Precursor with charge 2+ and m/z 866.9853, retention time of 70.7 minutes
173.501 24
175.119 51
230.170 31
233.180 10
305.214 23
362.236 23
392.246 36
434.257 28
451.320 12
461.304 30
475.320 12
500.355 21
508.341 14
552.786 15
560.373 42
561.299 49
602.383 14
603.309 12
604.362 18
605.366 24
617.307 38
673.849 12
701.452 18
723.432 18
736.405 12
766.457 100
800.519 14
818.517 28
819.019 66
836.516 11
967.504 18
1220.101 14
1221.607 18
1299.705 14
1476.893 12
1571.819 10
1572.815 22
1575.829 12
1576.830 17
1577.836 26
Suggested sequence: (tmtpro)-ELTFGDHELVIR [90%]
Mods: a TMTpro tag on the N-terminus
Elemental formula: C72[13C]7H126N18[15N]2O23
Error: +4.6 ppm
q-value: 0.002
Protein match: Sodium/hydrogen exchanger 6 (Slc9a6, D3ZJ86)
Position in protein: 684-695
Species: Rattus norvegicus
Fragment ions:
175.119 → y1 +R
500.355 → y4 +LVI
766.457 → y6 +HE
1299.705 → y11
434.257 → b1 +(tmtpro)-E
967.504 → b6
552.786 → b7^2 +H
617.307 → b8^2 +E
673.849 → b9^2 +L
305.214 → cleaved tag

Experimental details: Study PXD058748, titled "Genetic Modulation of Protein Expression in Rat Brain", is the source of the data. The sample derives from Rattus norvegicus. Sample details: material: whole brain. Proteins were cut into peptides with trypsin. Which instrument and fragmentation? Orbitrap Fusion and HCD.